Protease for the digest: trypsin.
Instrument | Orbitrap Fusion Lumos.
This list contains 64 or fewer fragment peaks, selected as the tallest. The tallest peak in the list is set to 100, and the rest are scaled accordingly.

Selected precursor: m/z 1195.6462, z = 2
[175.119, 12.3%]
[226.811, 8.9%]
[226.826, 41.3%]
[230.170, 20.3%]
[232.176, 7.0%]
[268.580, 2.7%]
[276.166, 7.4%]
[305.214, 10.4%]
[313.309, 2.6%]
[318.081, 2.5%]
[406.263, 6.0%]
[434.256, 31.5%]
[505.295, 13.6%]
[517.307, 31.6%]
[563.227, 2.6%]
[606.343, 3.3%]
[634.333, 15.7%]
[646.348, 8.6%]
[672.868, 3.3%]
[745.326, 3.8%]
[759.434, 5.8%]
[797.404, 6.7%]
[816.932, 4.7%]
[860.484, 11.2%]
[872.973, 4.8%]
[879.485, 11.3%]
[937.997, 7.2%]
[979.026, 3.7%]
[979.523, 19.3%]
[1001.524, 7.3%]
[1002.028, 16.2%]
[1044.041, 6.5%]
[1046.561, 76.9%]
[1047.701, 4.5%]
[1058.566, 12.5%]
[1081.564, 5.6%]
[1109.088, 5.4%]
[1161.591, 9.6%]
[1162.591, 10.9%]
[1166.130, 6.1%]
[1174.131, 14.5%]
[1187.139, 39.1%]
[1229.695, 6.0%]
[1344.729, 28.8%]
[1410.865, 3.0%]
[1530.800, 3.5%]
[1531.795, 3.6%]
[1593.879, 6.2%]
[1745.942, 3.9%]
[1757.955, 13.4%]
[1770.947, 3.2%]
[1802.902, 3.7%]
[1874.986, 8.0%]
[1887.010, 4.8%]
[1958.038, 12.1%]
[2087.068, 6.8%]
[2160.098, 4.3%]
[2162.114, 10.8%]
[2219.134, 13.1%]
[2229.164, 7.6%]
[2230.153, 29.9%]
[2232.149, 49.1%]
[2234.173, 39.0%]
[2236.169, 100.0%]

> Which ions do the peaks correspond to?
175.119 (y1), 276.166 (y2), 305.214 (tag ion), 406.263 (a1), 434.256 (b1), 505.295 (b2), 517.307 (y4), 606.343 (a3), 634.333 (b3), 646.348 (y5), 759.434 (y6), 797.404 (b4), 860.484 (y7), 872.973 (b9++), 979.026 (y13++), 1001.524 (b11++), 1002.028 (b11++ iso1), 1046.561 (y8), 1161.591 (y9), 1162.591 (y9 iso1), 1187.139 (prec-NH3++), 1229.695 (b5), 1344.729 (b6), 1530.800 (b7), 1531.795 (b7 iso1), 1593.879 (y10)

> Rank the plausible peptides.
[TMTpro]-EAEYK[TMTpro]DWTIEQITR (prob. 0.99)

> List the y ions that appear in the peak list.
y1, y2, y4, y5, y6, y7, y8, y9, y10 and y13.